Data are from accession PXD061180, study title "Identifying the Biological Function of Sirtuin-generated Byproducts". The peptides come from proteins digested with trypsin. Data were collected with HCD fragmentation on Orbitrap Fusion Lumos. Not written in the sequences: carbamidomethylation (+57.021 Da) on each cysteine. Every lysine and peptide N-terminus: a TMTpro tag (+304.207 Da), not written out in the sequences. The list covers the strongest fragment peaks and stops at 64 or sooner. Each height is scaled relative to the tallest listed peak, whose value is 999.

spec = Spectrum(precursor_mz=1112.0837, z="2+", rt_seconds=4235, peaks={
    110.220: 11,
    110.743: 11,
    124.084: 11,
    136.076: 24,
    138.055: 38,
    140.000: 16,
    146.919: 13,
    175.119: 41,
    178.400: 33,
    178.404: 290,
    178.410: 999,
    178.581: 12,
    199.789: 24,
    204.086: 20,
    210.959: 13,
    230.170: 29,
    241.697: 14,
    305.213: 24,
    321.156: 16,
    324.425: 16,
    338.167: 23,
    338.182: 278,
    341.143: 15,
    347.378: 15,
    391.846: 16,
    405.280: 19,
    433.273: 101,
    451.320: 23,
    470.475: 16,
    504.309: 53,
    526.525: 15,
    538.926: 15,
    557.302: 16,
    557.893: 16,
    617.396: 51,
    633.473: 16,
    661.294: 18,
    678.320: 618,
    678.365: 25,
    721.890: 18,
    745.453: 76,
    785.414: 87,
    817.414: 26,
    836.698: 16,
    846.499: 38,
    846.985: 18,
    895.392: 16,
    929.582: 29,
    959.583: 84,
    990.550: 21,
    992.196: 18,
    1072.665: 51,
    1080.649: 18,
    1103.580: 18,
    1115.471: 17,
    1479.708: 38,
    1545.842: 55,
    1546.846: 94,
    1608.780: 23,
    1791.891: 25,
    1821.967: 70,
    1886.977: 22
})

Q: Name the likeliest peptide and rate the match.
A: QALQTLIQETDPGADYR
Chance of being right: 99%

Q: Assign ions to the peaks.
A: 175.12: y_1+; 338.18: y_2+; 678.32: y_6+; 433.27: b_1+; 504.31: b_2+; 617.40: b_3+; 745.45: b_4+; 846.50: b_5+; 959.58: b_6+; 1072.67: b_7+; 1545.84: b_11+; 321.16: y_2-NH3+; 661.29: y_6-NH3+; 405.28: a_1+; 341.14: DPGA internal; 136.08: imm Y; 305.21: tag ion; 1546.85: b_11+ M+1

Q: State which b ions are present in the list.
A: b1, b2, b3, b4, b5, b6, b7 and b11.

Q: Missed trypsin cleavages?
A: No.

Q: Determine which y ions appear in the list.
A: y1, y2 and y6.